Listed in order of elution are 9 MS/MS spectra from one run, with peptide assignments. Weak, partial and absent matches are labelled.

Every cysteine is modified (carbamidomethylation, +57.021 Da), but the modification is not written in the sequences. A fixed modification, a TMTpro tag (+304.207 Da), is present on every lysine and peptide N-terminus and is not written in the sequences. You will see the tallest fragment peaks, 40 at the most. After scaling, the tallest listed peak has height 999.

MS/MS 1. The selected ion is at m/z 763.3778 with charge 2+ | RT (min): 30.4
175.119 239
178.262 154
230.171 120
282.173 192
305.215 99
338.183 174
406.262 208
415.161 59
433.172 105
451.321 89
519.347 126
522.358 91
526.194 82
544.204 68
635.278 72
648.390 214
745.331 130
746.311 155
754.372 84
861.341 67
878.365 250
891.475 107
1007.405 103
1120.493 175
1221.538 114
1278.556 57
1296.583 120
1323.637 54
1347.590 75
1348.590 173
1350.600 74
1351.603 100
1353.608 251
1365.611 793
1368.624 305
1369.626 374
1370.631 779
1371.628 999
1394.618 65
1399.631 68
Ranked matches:
#1 TLEDQAN[Ammonia-loss]EYR, 0.65
Explained peaks:
175.119 239 y1
178.262 154 unknown
230.171 120 unknown
282.173 192 unknown
305.215 99 cleaved tag
338.183 174 y2
406.262 208 b1
415.161 59 unknown
433.172 105 unknown
451.321 89 unknown
519.347 126 b2
522.358 91 unknown
526.194 82 unknown
544.204 68 unknown
635.278 72 y5
648.390 214 b3
745.331 130 y6-H2O
746.311 155 y6-NH3
754.372 84 prec-H2O²⁺
861.341 67 y7-NH3
878.365 250 y7
891.475 107 b5
1007.405 103 y8
1120.493 175 y9
1221.538 114 unknown
1278.556 57 unknown
1296.583 120 unknown
1323.637 54 unknown
1347.590 75 unknown
1348.590 173 unknown
1350.600 74 unknown
1351.603 100 unknown
1353.608 251 unknown
1365.611 793 unknown
1368.624 305 unknown
1369.626 374 unknown
1370.631 779 unknown
1371.628 999 unknown
1394.618 65 unknown
1399.631 68 unknown

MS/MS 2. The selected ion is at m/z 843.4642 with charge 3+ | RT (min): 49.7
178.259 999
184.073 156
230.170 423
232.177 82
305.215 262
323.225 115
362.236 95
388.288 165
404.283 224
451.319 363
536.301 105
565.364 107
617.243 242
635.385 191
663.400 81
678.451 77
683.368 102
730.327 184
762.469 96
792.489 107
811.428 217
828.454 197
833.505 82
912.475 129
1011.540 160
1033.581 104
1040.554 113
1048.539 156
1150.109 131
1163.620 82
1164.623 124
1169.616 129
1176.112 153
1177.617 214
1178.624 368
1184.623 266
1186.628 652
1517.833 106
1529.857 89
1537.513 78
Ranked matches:
#1 GSSFQTVSALFRENLNK with a sodium ion in place of a proton (+21.982 Da) (unlocalised), 0.90
Explained peaks:
178.259 999 unknown
184.073 156 unknown
230.170 423 unknown
232.177 82 unknown
305.215 262 cleaved tag
323.225 115 unknown
362.236 95 b1
388.288 165 unknown
404.283 224 unknown
451.319 363 y1
536.301 105 b3
565.364 107 y2
617.243 242 unknown
635.385 191 unknown
663.400 81 unknown
678.451 77 y3
683.368 102 b4
730.327 184 unknown
762.469 96 unknown
792.489 107 y4
811.428 217 b5
828.454 197 unknown
833.505 82 unknown
912.475 129 b6
1011.540 160 b7
1033.581 104 unknown
1040.554 113 y15²⁺
1048.539 156 unknown
1150.109 131 unknown
1163.620 82 unknown
1164.623 124 unknown
1169.616 129 b9
1176.112 153 unknown
1177.617 214 unknown
1178.624 368 unknown
1184.623 266 unknown
1186.628 652 unknown
1517.833 106 y10
1529.857 89 unknown
1537.513 78 unknown

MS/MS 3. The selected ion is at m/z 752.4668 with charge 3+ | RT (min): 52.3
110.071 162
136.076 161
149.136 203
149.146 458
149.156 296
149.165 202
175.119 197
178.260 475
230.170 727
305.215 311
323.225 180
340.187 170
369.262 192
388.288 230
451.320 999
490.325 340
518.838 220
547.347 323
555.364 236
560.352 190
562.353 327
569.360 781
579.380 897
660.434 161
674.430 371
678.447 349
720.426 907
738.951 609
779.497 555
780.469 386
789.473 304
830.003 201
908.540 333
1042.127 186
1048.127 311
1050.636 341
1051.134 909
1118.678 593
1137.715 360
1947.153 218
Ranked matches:
#1 KIEGTPLETVQK, 0.99
Explained peaks:
110.071 162 unknown
136.076 161 unknown
149.136 203 unknown
149.146 458 unknown
149.156 296 unknown
149.165 202 unknown
175.119 197 unknown
178.260 475 unknown
230.170 727 unknown
305.215 311 cleaved tag
323.225 180 unknown
340.187 170 int(PLE)
369.262 192 b1²⁺
388.288 230 unknown
451.320 999 y1
490.325 340 b3²⁺
518.838 220 b4²⁺
547.347 323 unknown
555.364 236 unknown
560.352 190 b5-H2O²⁺
562.353 327 y2-NH3
569.360 781 b5²⁺
579.380 897 y2
660.434 161 y3-H2O
674.430 371 b7²⁺
678.447 349 y3
720.426 907 unknown
738.951 609 b8²⁺
779.497 555 y4
780.469 386 b9-H2O²⁺
789.473 304 b9²⁺
830.003 201 b10-H2O²⁺
908.540 333 y5
1042.127 186 unknown
1048.127 311 unknown
1050.636 341 unknown
1051.134 909 unknown
1118.678 593 y7
1137.715 360 b5
1947.153 218 unknown

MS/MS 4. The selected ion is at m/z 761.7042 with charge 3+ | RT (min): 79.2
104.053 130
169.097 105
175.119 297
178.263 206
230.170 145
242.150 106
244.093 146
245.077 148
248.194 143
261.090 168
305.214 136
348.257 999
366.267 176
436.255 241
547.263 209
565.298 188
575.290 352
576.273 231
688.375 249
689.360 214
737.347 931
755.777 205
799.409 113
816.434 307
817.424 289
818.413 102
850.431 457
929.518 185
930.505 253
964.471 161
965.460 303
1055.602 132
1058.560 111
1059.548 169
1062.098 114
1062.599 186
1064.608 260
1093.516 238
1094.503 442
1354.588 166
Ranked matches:
#1 MEGDLN[Deamidated]EMEIQLSQANR, 0.65
Explained peaks:
104.053 130 immonium M
169.097 105 unknown
175.119 297 y1
178.263 206 unknown
230.170 145 unknown
242.150 106 int(IQ)
244.093 146 unknown
245.077 148 int(N[Deamidated]E)
248.194 143 unknown
261.090 168 int(EM)
305.214 136 cleaved tag
348.257 999 unknown
366.267 176 unknown
436.255 241 b1
547.263 209 unknown
565.298 188 b2
575.290 352 y5
576.273 231 unknown
688.375 249 y6
689.360 214 unknown
737.347 931 b4
755.777 205 unknown
799.409 113 y7-NH3
816.434 307 y7
817.424 289 unknown
818.413 102 unknown
850.431 457 b5
929.518 185 y8
930.505 253 unknown
964.471 161 unknown
965.460 303 b6
1055.602 132 unknown
1058.560 111 y9
1059.548 169 unknown
1062.098 114 unknown
1062.599 186 unknown
1064.608 260 unknown
1093.516 238 unknown
1094.503 442 b7
1354.588 166 b9

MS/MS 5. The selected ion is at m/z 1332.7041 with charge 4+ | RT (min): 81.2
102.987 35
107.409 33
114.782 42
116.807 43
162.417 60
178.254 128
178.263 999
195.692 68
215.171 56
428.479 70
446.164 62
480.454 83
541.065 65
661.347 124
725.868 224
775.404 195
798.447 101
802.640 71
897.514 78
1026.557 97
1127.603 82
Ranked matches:
#1 AFQFVETHGEVCPANWTPESPTIKPSPTASKEYFEK picked at isotope +1, 0.50
#2 AFQFVETHGEVCPAN[Deamidated]WTPESPTIKPSPTASKEYFEK, 0.05
Explained peaks, taking the likeliest candidate:
102.987 35 unknown
107.409 33 unknown
114.782 42 unknown
116.807 43 unknown
162.417 60 unknown
178.254 128 unknown
178.263 999 unknown
195.692 68 unknown
215.171 56 unknown
428.479 70 unknown
446.164 62 unknown
480.454 83 unknown
541.065 65 unknown
661.347 124 b9²⁺
725.868 224 b10²⁺
775.404 195 b11²⁺
798.447 101 b4
802.640 71 unknown
897.514 78 b5
1026.557 97 b6
1127.603 82 b7

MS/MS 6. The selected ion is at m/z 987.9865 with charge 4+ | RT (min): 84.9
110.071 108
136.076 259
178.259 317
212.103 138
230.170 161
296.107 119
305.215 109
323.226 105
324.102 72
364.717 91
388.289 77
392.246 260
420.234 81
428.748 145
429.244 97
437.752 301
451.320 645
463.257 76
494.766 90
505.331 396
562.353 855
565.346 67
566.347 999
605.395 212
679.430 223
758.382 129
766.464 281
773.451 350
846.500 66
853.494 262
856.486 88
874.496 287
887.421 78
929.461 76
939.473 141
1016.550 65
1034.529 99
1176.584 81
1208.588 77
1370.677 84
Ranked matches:
#1 SLGPNTCSSN[Deamidated]GSSLYFIHGPNLYCYSSIDK picked at isotope +1, 0.75
#2 SLGPNTCSSNGSSLYFIHGPNLYCYSSIDK picked at isotope +2, 0.10
Explained peaks, taking the likeliest candidate:
110.071 108 immonium H
136.076 259 immonium Y
178.259 317 unknown
212.103 138 int(PN)
230.170 161 unknown
296.107 119 int(YC-CO)
305.215 109 cleaved tag
323.226 105 unknown
324.102 72 int(YC)
364.717 91 unknown
388.289 77 unknown
392.246 260 b1
420.234 81 unknown
428.748 145 unknown
429.244 97 unknown
437.752 301 unknown
451.320 645 y1
463.257 76 unknown
494.766 90 unknown
505.331 396 b2
562.353 855 b3
565.346 67 unknown
566.347 999 y2
605.395 212 unknown
679.430 223 y3
758.382 129 unknown
766.464 281 y4
773.451 350 b5
846.500 66 a6
853.494 262 y5
856.486 88 b6-H2O
874.496 287 b6
887.421 78 unknown
929.461 76 y13²⁺
939.473 141 unknown
1016.550 65 y6
1034.529 99 b7
1176.584 81 y7
1208.588 77 b9
1370.677 84 y21²⁺

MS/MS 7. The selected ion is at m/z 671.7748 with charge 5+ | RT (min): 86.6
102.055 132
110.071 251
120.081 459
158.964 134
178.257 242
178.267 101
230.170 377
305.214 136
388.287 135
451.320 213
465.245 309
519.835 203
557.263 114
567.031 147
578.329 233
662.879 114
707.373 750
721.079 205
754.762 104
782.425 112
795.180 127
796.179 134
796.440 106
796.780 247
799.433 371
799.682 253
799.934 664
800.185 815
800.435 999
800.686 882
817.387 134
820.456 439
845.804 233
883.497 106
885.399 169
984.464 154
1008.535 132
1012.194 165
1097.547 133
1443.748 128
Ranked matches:
#1 CLELFSELAEDKENYKK and a sodium ion in place of a proton (+21.982 Da), position not fixed by the fragments, 0.40
Explained peaks:
102.055 132 immonium E
110.071 251 unknown
120.081 459 immonium F
158.964 134 unknown
178.257 242 unknown
178.267 101 unknown
230.170 377 unknown
305.214 136 cleaved tag
388.287 135 unknown
451.320 213 y1
465.245 309 b1
519.835 203 unknown
557.263 114 unknown
567.031 147 unknown
578.329 233 b2
662.879 114 unknown
707.373 750 b3
721.079 205 unknown
754.762 104 unknown
782.425 112 unknown
795.180 127 unknown
796.179 134 unknown
796.440 106 unknown
796.780 247 y12³⁺
799.433 371 unknown
799.682 253 unknown
799.934 664 unknown
800.185 815 unknown
800.435 999 unknown
800.686 882 unknown
817.387 134 unknown
820.456 439 b4
845.804 233 y13³⁺
883.497 106 y14³⁺
885.399 169 unknown
984.464 154 unknown
1008.535 132 unknown
1012.194 165 unknown
1097.547 133 unknown
1443.748 128 unknown

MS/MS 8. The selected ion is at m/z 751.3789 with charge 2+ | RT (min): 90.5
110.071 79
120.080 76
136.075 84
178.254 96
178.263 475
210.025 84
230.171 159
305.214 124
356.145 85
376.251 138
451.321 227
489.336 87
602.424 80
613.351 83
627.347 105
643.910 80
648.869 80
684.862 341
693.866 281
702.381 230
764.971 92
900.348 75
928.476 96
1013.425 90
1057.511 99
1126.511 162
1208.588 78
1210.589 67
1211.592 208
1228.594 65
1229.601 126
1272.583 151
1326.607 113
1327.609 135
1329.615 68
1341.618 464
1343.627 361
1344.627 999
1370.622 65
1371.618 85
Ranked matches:
#1 ALLLLCGGEDD + a sodium ion in place of a proton (+21.982 Da) (site open), 0.35
Explained peaks:
110.071 79 unknown
120.080 76 unknown
136.075 84 unknown
178.254 96 unknown
178.263 475 unknown
210.025 84 unknown
230.171 159 unknown
305.214 124 cleaved tag
356.145 85 unknown
376.251 138 b1
451.321 227 unknown
489.336 87 b2
602.424 80 b3
613.351 83 unknown
627.347 105 unknown
643.910 80 unknown
648.869 80 unknown
684.862 341 unknown
693.866 281 unknown
702.381 230 unknown
764.971 92 unknown
900.348 75 y8
928.476 96 unknown
1013.425 90 y9
1057.511 99 unknown
1126.511 162 y10
1208.588 78 unknown
1210.589 67 unknown
1211.592 208 unknown
1228.594 65 unknown
1229.601 126 unknown
1272.583 151 unknown
1326.607 113 unknown
1327.609 135 unknown
1329.615 68 unknown
1341.618 464 unknown
1343.627 361 unknown
1344.627 999 unknown
1370.622 65 unknown
1371.618 85 unknown

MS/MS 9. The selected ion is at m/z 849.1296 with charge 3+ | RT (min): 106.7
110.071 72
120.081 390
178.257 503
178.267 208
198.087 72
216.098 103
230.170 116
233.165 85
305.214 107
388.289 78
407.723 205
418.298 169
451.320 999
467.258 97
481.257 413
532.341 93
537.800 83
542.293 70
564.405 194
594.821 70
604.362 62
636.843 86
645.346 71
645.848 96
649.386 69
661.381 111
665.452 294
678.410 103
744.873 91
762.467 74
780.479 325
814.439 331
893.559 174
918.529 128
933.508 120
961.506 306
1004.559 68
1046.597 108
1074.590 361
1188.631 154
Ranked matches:
#1 LNEH[Oxidation]FLNTTDFLDTIK, 0.90
Explained peaks:
110.071 72 immonium H
120.081 390 immonium F
178.257 503 unknown
178.267 208 unknown
198.087 72 int(NT-H2O)
216.098 103 int(NT)
230.170 116 unknown
233.165 85 unknown
305.214 107 cleaved tag
388.289 78 unknown
407.723 205 b4²⁺
418.298 169 b1
451.320 999 y1
467.258 97 unknown
481.257 413 b5²⁺
532.341 93 b2
537.800 83 b6²⁺
542.293 70 unknown
564.405 194 y2
594.821 70 b7²⁺
604.362 62 unknown
636.843 86 unknown
645.346 71 b8²⁺
645.848 96 b8²⁺+i
649.386 69 unknown
661.381 111 b3
665.452 294 y3
678.410 103 unknown
744.873 91 b10-NH3²⁺
762.467 74 y4-H2O
780.479 325 y4
814.439 331 b4
893.559 174 y5
918.529 128 unknown
933.508 120 a5
961.506 306 b5
1004.559 68 unknown
1046.597 108 a6
1074.590 361 b6
1188.631 154 b7

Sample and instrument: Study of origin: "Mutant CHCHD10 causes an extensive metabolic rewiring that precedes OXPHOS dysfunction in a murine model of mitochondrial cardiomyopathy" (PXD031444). The sample originates from Mus musculus. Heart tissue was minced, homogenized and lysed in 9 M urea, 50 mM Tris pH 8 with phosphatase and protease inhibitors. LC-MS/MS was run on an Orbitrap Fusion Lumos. Experimental condition: material: heart. Proteins were proteolysed with trypsin. Recorded with HCD fragmentation (instrument: Orbitrap Fusion Lumos).